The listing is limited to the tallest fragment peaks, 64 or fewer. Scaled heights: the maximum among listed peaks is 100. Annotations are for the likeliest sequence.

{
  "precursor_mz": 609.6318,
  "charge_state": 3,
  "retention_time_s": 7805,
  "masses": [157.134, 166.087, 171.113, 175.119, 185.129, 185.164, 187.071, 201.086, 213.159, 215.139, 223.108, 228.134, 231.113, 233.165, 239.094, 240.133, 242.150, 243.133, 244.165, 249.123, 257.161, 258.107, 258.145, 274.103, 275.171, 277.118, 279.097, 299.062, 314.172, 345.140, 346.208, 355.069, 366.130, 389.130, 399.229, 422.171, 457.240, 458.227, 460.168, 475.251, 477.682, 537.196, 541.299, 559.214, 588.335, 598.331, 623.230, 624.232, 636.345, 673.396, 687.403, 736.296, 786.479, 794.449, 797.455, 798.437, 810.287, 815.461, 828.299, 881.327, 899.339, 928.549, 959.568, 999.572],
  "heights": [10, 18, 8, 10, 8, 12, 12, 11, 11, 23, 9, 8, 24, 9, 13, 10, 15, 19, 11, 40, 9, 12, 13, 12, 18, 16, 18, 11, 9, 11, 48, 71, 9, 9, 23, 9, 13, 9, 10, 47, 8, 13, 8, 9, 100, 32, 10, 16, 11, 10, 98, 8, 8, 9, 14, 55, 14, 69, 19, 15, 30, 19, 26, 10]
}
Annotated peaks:
y2: 275.171
y3: 346.208
y4: 475.251
y5: 588.335
y6: 687.403
y7: 815.461
y8: 928.549
b2: 277.118
b7: 828.299
b8: 899.339
y2-H2O: 257.161
y2-NH3: 258.145
y4-H2O: 457.240
y4-NH3: 458.227
y7-H2O: 797.455
y7-NH3: 798.437
y7-H2O²⁺: 399.229
b3-H2O: 422.171
b4-H2O: 537.196
b5-H2O: 624.232
b7-H2O: 810.287
b8-H2O: 881.327
a2: 249.123
int. AL-CO: 157.134
int. AL: 185.129
int. VL-CO: 185.164
int. GE: 187.071
int. EA: 201.086
int. VL: 213.159
int. LE-CO: 215.139
int. QV: 228.134
int. LQ: 242.150
int. LE: 243.133
int. GEA: 258.107
int. SGE: 274.103
int. YD: 279.097
int. EAL: 314.172
int. SGEA: 345.140
int. YDS: 366.130
int. DSGE: 389.130
Candidate: EFYDSGEALQVLEAQK [near certain, 99%]
Modified residues: none; Formula: C81H123N19O29; Theoretical neutral mass: 1825.8734 Da; Mass error: +0.1 ppm; Taxon: Aquifex aeolicus; Residues whose order the peaks leave open: E1-F2, Y3-E7, Q15-K16

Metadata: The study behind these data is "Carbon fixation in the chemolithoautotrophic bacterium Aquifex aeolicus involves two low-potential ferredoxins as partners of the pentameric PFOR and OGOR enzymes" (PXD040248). The specimen is from Aquifex aeolicus. Sample details: strain: VF5; material: cells; medium: SME mineral medium with thiosulfate under H2/CO2; time: late exponential phase; extract: total protein extract (5% SDS), S-Trap digestion. The digestion used trypsin. MS2 spectra: HCD, acquired on Q Exactive.